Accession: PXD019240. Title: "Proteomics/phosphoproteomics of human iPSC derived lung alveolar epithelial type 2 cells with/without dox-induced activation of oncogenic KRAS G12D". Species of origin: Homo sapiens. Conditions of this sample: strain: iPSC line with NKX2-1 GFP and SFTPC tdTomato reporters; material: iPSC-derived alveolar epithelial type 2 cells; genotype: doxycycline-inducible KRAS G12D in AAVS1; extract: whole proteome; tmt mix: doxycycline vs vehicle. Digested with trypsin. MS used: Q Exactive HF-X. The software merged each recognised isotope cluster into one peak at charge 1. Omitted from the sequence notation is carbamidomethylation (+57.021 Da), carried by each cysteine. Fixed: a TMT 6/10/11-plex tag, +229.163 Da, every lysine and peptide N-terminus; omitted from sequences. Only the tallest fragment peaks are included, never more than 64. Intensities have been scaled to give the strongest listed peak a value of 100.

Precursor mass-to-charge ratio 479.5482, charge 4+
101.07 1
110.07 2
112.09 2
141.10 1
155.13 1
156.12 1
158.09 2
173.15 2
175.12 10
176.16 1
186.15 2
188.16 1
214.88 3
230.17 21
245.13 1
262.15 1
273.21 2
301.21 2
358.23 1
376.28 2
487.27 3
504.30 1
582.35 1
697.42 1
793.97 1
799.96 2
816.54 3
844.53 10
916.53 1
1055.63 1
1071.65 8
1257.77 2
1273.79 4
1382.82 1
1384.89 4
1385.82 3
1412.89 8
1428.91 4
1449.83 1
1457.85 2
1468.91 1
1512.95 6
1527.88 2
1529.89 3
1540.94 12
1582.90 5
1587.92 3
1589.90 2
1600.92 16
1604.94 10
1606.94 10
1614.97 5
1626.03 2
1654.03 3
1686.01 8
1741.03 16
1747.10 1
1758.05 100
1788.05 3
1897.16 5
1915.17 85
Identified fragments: y1 +R 175.12, y2 +S 262.15, y7 1071.65, y8 +K 1428.91, y10 +GE 1614.97, b1 +A 301.21, b2 +G 358.23, b3 +E 487.27, b4 +K 844.53, b6 +PN 1055.63, b7 +K 1412.89, b8 +Q 1540.94, b9 +I 1654.03, y1-NH3 158.09, y2-NH3 245.13, a1 273.21, a4 816.54, a7 1384.89, a8 1512.95, a9 1626.03, parent 1915.17, int PNKQ 697.42, immonium Q 101.07, immonium R-NH3 112.09, intact tag 230.17
Interpretation: AGEKPNKQISR, near certain, 99%
PTMs: only the fixed ones
Chemical formula: C75[13C]12H150N21[15N]3O23
Calculated mass: 1914.1619 Da
Error: +0.9 ppm
Share of listed intensity explained: 47%
Bond coverage: 9 of 10
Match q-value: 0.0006
Organism: Homo sapiens
Observed mass: 1914.164 Da